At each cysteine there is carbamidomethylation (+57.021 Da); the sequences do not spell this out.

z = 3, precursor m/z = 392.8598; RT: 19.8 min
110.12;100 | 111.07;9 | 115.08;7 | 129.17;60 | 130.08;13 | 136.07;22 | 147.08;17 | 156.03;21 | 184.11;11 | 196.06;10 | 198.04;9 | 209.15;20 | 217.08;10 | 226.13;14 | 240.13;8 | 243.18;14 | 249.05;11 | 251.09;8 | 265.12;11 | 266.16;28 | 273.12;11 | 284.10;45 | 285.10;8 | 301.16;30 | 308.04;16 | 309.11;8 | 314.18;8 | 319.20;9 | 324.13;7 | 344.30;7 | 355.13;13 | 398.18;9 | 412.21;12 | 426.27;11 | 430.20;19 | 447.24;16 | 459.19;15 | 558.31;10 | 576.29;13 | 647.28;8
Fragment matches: y1 +K at 147.08; y2 +H at 284.10; y3 +Y at 447.24; y4 +E at 576.29; y5 +A at 647.28; y5^2 at 324.13; b2 +NK at 243.18; b4 +TD at 459.19; b6^2 +AA at 301.16; y1-H2O at 129.17; y3-NH3 at 430.20; b2-NH3 at 226.13; immonium H at 110.12; immonium Y at 136.07
Best candidate: NKTDAAEYHK
Confidence: 99%
PTMs: none
Mass error: +0.4 ppm
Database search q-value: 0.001
Species: Chlamydomonas reinhardtii
Order taken from the database: N1-K2, T3-D4

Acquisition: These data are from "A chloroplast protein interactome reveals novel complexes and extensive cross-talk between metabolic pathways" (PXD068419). The sample comes from Chlamydomonas reinhardtii. Experimental condition: material: cells; genotype: expressing Venus-3xFLAG-tagged chloroplast protein; treatment: anti-FLAG affinity purification; medium: TP medium, air bubbling, 150 umol photons m-2 s-1 light; extract: FLAG pull-down eluate, in-gel tryptic digest. Protease for the digest: trypsin. The instrument used was Orbitrap Fusion Lumos. Expect fragment mass errors of up to 0.5 m/z.